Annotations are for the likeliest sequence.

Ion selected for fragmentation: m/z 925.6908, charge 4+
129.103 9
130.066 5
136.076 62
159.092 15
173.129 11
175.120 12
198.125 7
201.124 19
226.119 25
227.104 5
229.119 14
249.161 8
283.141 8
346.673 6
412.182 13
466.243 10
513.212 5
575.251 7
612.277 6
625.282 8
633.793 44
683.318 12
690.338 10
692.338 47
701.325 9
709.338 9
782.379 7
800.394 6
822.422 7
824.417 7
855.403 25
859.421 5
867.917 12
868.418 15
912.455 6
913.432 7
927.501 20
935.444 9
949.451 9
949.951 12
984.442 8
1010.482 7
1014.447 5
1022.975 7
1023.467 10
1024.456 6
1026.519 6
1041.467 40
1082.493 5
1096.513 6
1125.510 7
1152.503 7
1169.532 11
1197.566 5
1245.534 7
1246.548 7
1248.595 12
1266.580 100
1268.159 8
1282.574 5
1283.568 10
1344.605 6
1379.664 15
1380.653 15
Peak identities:
1266.580: y(10)+
136.076: imm. Y
692.338: y(5)+
633.793: y(10)++
1041.467: y(8)+
226.119: internal-PQ
855.403: y(6)+
201.124: a(2)+
159.092: imm. W
1379.664: y(11)+
868.418: b(16)++ isotope
229.119: b(2)+
412.182: internal-PQGE
867.917: b(16)++
949.951: b(17)++ isotope
175.120: y(1)+
1248.595: b(11)+
683.318: b(7)-H2O+
1169.532: y(9)+
1023.467: b(18)++ isotope
690.338: y(11)++
466.243: y(3)+
701.325: b(7)+
949.451: b(17)++
283.141: internal-PQG
984.442: y(7)+
625.282: y(10)-NH3++
575.251: internal-PQGEY
1022.975: b(18)++
198.125: internal-PQ-CO
782.379: b(8)-H2O+
1152.503: y(9)-NH3+
346.673: y(5)++
800.394: b(8)+
612.277: b(6)-H2O+
227.104: internal-PE
1014.447: b(18)-NH3++
Proposed sequence: VEGGTWAVYERPNFAGYM[Oxidation]YILPQGEYPEYQR [0.99]
Modified residues: oxidation on M18 | Precursor mass error: +5.4 ppm | Share of listed intensity explained: 75% | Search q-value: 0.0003 | From protein: Gamma-crystallin S (CRYGS, P22914) | Organism: Homo sapiens | Measured neutral mass: 3698.734 Da | Stretches of unproven order: V1-E2, G3-A7, Y9-R11, P12-G16, Y19-I20, P27-E28, Y29-Q30

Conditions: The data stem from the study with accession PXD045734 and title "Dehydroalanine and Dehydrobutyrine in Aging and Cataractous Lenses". The sample under study is from Homo sapiens. Cleavage enzyme: trypsin. Spectra from Q Exactive, fragmentation method HCD.